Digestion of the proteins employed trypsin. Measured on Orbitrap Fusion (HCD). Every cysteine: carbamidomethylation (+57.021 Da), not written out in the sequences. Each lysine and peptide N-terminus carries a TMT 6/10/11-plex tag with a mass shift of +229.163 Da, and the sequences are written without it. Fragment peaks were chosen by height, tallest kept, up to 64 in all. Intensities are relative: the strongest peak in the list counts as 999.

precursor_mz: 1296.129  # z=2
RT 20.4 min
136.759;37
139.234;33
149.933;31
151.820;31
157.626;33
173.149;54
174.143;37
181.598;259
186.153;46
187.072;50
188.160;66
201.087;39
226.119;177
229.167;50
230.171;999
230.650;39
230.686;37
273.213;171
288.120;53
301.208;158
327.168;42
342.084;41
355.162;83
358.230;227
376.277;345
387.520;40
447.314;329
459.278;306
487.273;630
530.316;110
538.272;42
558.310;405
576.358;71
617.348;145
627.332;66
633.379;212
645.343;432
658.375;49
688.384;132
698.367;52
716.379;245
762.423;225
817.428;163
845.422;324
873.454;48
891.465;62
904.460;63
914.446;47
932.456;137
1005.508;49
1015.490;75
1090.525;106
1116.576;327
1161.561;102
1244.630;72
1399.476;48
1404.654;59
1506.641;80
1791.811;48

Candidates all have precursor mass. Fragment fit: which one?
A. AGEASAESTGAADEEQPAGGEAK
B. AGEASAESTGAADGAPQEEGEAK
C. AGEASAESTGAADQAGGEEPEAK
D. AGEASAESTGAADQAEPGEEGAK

Chosen: B (AGEASAESTGAADGAPQEEGEAK). The b and y ion matches total 15 for A, 19 for B, 15 for C and 16 for D.

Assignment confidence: 0.99
Fragment annotation: y(1) (376.277), y(2) (447.314), y(3) (576.358), y(4) (633.379), y(5) (762.423), y(6) (891.465), y(8) (1116.576), y(10) (1244.630), b(1) (301.208), b(2) (358.230), b(3) (487.273), b(4) (558.310), b(5) (645.343), b(6) (716.379), b(7) (845.422), b(8) (932.456), b(10) (1090.525), b(11) (1161.561), b(14) (1404.654), y(6)-H2O (873.454), b(5)-H2O (627.332), b(6)-H2O (698.367), b(8)-H2O (914.446), b(9)-H2O (1015.490), a(1) (273.213), a(3) (459.278), a(4) (530.316), a(5) (617.348), a(6) (688.384), a(7) (817.428), a(8) (904.460), internal GE (187.072), internal EA (201.087), internal PQ (226.119), internal EAS (288.120), internal PQE (355.162), intact tag (230.171)